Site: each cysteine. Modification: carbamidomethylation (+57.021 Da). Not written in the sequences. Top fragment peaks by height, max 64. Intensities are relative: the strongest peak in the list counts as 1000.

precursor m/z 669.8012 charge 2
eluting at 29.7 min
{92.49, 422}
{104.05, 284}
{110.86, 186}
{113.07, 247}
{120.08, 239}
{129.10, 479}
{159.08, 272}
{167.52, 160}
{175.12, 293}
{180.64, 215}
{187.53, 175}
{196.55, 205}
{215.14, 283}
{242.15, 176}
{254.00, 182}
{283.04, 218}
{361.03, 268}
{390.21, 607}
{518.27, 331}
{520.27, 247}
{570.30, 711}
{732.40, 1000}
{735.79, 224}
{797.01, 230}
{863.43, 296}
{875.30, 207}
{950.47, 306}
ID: GTDDSMTLQSQR
Posterior probability: 0.99
Other possibilities: none
Mods: none | Calculated monoisotopic mass: 1337.5881 Da | Mass error: -0.2 ppm | Intensity explained: 42% | Backbone bonds with an ion: 6 of 11 | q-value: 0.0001 | Protein match: Histone deacetylase complex subunit SAP18 (SAP18, A0A671U8C4) | Neutral mass: 1337.588 Da | Order not fixed by the main ion series: G1-T2, S5-M6, T7-L8, S10-Q11
Annotated peaks:
175.12 → y1
390.21 → y3
518.27 → y4
732.40 → y6
950.47 → y8
159.08 → b2
215.14 → int TL
242.15 → int LQ
104.05 → immonium M

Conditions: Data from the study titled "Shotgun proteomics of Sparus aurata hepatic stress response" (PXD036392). The sample was prepared from Sparus aurata. Sample details: material: liver; trial: overcrowding; time: 54 days. Proteins were subjected to digestion with trypsin. Note that the instrument was Q Exactive.